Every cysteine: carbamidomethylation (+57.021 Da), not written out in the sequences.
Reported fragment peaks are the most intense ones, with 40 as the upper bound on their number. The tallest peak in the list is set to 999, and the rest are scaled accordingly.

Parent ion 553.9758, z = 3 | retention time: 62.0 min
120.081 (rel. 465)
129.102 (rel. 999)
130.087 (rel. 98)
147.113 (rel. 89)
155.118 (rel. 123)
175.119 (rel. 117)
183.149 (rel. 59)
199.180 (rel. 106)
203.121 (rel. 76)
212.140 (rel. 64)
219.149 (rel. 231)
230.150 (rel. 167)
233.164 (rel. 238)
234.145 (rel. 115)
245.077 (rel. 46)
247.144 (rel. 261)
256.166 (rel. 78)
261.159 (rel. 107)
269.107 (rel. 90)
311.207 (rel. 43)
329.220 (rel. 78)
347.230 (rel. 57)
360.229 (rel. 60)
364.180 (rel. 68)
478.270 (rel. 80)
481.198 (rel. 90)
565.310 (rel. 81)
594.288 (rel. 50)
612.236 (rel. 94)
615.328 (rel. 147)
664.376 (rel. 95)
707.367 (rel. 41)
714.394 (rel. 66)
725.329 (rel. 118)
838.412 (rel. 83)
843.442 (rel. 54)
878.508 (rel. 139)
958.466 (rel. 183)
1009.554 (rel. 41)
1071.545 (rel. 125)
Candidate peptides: {"TKVFLIDEVHMLSK": 0.50, "TKVFIIDEVHMLSK": 0.50}
Peak labels, assuming the first:
120.081 (rel. 465) imm F
129.102 (rel. 999) y1-H2O
130.087 (rel. 98) y1-NH3
147.113 (rel. 89) y1
155.118 (rel. 123) unassigned
175.119 (rel. 117) unassigned
183.149 (rel. 59) unassigned
199.180 (rel. 106) unassigned
203.121 (rel. 76) unassigned
212.140 (rel. 64) b2-H2O
219.149 (rel. 231) unassigned
230.150 (rel. 167) b2
233.164 (rel. 238) unassigned
234.145 (rel. 115) y2
245.077 (rel. 46) unassigned
247.144 (rel. 261) unassigned
256.166 (rel. 78) unassigned
261.159 (rel. 107) unassigned
269.107 (rel. 90) unassigned
311.207 (rel. 43) b3-H2O
329.220 (rel. 78) b3
347.230 (rel. 57) y3
360.229 (rel. 60) int. VFL
364.180 (rel. 68) unassigned
478.270 (rel. 80) y4
481.198 (rel. 90) unassigned
565.310 (rel. 81) unassigned
594.288 (rel. 50) unassigned
612.236 (rel. 94) unassigned
615.328 (rel. 147) y5
664.376 (rel. 95) unassigned
707.367 (rel. 41) unassigned
714.394 (rel. 66) y6
725.329 (rel. 118) unassigned
838.412 (rel. 83) unassigned
843.442 (rel. 54) y7
878.508 (rel. 139) unassigned
958.466 (rel. 183) y8
1009.554 (rel. 41) unassigned
1071.545 (rel. 125) y9

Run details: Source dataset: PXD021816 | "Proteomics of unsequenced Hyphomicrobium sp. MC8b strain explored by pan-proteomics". The sample comes from Hyphomicrobium sp. MC8b. The peptides result from digestion with trypsin. Measurements were performed with Q Exactive HF as the instrument.